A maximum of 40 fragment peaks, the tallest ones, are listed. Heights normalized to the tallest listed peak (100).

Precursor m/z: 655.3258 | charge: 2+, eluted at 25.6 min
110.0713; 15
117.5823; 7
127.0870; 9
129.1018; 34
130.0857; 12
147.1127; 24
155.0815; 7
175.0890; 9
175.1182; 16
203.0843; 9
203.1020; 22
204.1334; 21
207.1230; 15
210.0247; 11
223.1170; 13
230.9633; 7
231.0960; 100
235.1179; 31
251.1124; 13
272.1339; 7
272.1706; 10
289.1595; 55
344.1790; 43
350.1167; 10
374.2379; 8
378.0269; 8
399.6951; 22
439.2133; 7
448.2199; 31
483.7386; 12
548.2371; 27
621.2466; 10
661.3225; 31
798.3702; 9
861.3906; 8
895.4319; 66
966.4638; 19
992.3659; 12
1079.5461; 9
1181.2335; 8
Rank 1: TELAPHLGSDNR
Assignment confidence: 0.99
Formula: C54H88N18O20
Theoretical neutral mass: 1308.6422 Da
Precursor mass error: -4.0 ppm
Matched intensity: 67%
Observed mass: 1308.637 Da
Order not fixed by the main ion series: T1-E2, G8-D10
Identified fragments:
110.0713; 15 = imm(H)
117.5823; 7 = none
127.0870; 9 = none
129.1018; 34 = none
130.0857; 12 = none
147.1127; 24 = none
155.0815; 7 = none
175.0890; 9 = none
175.1182; 16 = y1+
203.0843; 9 = none
203.1020; 22 = a2+
204.1334; 21 = none
207.1230; 15 = internal-PH-CO
210.0247; 11 = none
223.1170; 13 = none
230.9633; 7 = none
231.0960; 100 = b2+
235.1179; 31 = internal-PH
251.1124; 13 = none
272.1339; 7 = y2-NH3+
272.1706; 10 = none
289.1595; 55 = y2+
344.1790; 43 = b3+
350.1167; 10 = none
374.2379; 8 = none
378.0269; 8 = none
399.6951; 22 = y7++
439.2133; 7 = y8-H2O++
448.2199; 31 = y8++
483.7386; 12 = y9++
548.2371; 27 = y5+
621.2466; 10 = none
661.3225; 31 = y6+
798.3702; 9 = none
861.3906; 8 = none
895.4319; 66 = y8+
966.4638; 19 = y9+
992.3659; 12 = none
1079.5461; 9 = y10+
1181.2335; 8 = none

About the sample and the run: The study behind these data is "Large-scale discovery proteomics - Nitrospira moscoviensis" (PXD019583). The sample analysed here came from Nitrospira moscoviensis. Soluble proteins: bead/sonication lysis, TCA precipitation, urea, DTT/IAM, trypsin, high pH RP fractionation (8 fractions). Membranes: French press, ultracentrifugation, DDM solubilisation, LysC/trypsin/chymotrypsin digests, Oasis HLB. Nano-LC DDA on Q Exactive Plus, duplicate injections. Peptides were produced with trypsin as the protease.